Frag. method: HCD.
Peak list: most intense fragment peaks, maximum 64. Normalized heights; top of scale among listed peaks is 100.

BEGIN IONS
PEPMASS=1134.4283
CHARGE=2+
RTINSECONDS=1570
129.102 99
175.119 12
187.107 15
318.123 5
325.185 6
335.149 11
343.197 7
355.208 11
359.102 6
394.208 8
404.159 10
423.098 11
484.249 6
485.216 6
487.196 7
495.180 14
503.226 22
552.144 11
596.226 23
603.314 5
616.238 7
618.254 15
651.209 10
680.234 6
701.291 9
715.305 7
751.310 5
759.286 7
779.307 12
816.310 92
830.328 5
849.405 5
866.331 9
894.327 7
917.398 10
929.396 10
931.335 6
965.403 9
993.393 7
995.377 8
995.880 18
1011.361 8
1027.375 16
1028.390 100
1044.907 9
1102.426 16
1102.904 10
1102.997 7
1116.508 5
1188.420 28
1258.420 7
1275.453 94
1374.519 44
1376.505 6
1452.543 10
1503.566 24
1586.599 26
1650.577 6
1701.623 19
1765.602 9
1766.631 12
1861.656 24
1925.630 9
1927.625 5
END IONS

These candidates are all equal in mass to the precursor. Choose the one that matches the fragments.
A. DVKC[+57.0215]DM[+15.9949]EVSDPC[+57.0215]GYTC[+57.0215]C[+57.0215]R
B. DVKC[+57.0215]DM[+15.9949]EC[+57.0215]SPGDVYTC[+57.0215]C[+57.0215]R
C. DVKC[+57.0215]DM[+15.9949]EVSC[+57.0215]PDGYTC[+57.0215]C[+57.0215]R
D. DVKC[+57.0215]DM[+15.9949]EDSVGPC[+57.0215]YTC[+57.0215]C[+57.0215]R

C, namely DVKC[+57.0215]DM[+15.9949]EVSC[+57.0215]PDGYTC[+57.0215]C[+57.0215]R. Series b and y, matched ions: 20 for A, 15 for B, 22 for C and 15 for D.

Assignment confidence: 99%
Marked peaks:
y1	175.119
a2	187.107
y2-NH3	318.123
b3-H2O	325.185
y2	335.149
b3	343.197
internal-KC[+57.0215]D	404.159
internal-C[+57.0215]DM[+15.9949]	423.098
b4-H2O	485.216
y3	495.180
b4	503.226
internal-C[+57.0215]DM[+15.9949]E	552.144
y4	596.226
b5	618.254
b6-CH4SO	701.291
y5	759.286
y6	816.310
b7-CH4SO	830.328
a7	866.331
b7	894.327
b8-CH4SO	929.396
y7	931.335
a8	965.403
b8	993.393
y16-CH4SO++	995.377
y16-CH4SO++ iso1	995.880
y8-NH3	1011.361
y16++	1027.375
y8	1028.390
precursor-CH4SO++	1102.426
y9	1188.420
y10-NH3	1258.420
y10	1275.453
y11	1374.519
b12	1452.543
y12	1503.566
y13-CH4SO	1586.599
y13	1650.577
y14-CH4SO	1701.623
y14	1765.602
y15-CH4SO	1861.656
y15	1925.630